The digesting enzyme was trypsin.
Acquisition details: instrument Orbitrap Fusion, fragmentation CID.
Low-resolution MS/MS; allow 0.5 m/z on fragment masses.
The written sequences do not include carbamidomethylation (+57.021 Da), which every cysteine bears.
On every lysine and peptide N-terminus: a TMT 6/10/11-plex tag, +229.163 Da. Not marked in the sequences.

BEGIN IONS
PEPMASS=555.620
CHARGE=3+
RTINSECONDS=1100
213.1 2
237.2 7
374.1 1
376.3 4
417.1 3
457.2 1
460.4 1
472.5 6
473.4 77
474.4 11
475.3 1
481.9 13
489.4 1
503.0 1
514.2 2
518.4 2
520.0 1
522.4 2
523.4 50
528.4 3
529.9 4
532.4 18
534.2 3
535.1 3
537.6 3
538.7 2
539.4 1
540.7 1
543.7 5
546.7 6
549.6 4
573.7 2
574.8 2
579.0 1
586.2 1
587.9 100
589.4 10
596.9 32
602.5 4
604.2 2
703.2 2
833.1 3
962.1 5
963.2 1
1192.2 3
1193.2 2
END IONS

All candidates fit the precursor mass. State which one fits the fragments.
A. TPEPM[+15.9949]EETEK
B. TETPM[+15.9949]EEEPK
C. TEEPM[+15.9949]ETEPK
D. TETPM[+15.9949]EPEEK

C. Matches (b and y ions) = 1 for A, 6 for B, 12 for C and 2 for D.

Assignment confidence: 0.99
Fragment matches: 587.9 = b8-H2O(2+), 473.4 = y2, 523.4 = b7-H2O(2+), 596.9 = b8(2+), 532.4 = b7(2+), 481.9 = b6(2+), 474.4 = y2+i, 589.4 = b3, 237.2 = y2(2+), 529.9 = y7-H2O(2+), 602.5 = y3, 376.3 = y1